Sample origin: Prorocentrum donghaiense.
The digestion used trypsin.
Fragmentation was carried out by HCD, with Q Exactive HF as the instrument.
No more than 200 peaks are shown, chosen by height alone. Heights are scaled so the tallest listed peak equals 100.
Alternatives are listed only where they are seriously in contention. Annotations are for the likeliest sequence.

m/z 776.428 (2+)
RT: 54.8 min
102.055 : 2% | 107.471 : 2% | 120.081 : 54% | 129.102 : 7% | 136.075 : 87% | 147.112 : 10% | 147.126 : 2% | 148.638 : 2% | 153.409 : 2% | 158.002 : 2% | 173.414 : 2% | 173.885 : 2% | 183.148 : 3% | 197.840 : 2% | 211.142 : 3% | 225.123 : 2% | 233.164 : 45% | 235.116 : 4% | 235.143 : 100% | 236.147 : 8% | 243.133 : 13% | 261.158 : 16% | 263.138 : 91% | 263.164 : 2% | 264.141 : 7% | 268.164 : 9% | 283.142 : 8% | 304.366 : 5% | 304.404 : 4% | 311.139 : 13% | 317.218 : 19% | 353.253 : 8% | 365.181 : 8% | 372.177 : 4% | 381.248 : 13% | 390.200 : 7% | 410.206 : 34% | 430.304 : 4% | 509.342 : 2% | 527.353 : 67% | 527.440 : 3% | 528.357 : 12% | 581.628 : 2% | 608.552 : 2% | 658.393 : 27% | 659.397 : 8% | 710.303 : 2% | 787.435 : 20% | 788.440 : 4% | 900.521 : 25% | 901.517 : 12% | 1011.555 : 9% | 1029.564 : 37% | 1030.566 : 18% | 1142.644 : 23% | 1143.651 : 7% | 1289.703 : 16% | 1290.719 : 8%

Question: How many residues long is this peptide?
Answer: Residue count: 13.

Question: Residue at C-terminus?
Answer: Lysine, written K.

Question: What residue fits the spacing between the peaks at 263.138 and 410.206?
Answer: Observed 147.068, residue mass 147.068, matched to phenylalanine (F).

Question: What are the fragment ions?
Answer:
235.14  a2
263.14  b2
136.08  imm Y
527.35  y5
120.08  imm F
233.16  internal-FI-CO
1029.56  y9
410.21  b3
658.39  y6
900.52  y8
1142.64  y10
787.44  y7
317.22  y3
1030.57  y9 M+1
1289.70  y11
261.16  internal-FI
311.14  internal-YF
381.25  internal-PLGL
243.13  internal-IE
528.36  y5 M+1
901.52  y8 M+1
147.11  y1
1011.56  y9-H2O
268.16  internal-PLG
236.15  a2 M+1
659.40  y6 M+1
283.14  internal-YF-CO
129.10  y1-H2O
390.20  internal-FIE
264.14  b2 M+1
1143.65  y10 M+1
788.44  y7 M+1
372.18  internal-ELE
430.30  y4
183.15  internal-PL-CO
211.14  internal-PL
225.12  internal-IE-H2O
102.06  imm E

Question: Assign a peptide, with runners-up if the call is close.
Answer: {"VYFIELEMPLGLK": "secure"}

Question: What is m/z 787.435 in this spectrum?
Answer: The signal at m/z 787.435 corresponds to y7, namely the last 7 residues (EMPLGLK), charge 1+.